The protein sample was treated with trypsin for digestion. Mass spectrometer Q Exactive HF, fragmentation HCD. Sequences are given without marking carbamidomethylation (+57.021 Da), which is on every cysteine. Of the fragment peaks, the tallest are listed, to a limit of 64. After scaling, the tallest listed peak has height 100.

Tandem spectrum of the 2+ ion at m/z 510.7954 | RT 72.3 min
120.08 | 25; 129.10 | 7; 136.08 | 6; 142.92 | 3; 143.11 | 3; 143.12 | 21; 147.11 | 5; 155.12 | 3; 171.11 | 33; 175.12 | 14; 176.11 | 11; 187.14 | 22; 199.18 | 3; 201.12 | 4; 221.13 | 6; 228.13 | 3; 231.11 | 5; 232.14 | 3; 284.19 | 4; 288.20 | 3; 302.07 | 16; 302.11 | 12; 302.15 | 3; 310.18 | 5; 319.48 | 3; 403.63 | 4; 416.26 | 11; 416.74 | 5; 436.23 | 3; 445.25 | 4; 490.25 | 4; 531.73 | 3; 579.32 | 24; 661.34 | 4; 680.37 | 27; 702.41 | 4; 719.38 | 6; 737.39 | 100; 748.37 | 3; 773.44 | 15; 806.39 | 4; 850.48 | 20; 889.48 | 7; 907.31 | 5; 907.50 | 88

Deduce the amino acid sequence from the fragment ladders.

The precursor has m/z 510.7954 and charge 2+, which gives a neutral mass of 1019.576 Da.

Here is the y series, read from the C-terminus and starting from water plus a proton (19.018):
y1 175.12: +156.10 = R
y2 288.20: +113.08 = L/I
y3 416.26: +128.06 = Q
y4 579.32: +163.06 = Y
y5 680.37: +101.05 = T
y6 737.39: +57.02 = G
y7 850.48: +113.09 = L/I
y8 907.50: +57.02 = G
Beyond the last y ion, up to the whole peptide (MH+): 113.08 = L/I

Reading the b ions from the N-terminus, with a proton (1.007) as the start:
b2 171.11: +170.10 = a gap, perhaps A + V, or G + L/I
b3 284.19: +113.08 = L/I

Matched peptide: IGLGTYQIR. Calculated mass: 1019.576 Da. The mass differences alone cannot distinguish L from I.

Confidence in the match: 0.99
Labelled peaks: 175.12 is y1; 288.20 is y2; 416.26 is y3; 579.32 is y4; 680.37 is y5; 737.39 is y6; 850.48 is y7; 907.50 is y8; 171.11 is b2; 284.19 is b3; 719.38 is y6-H2O; 416.74 is y7-H2O^2; 889.48 is y8-H2O; 445.25 is y8-H2O^2; 143.12 is a2; 228.13 is int(GLG); 136.08 is immonium Y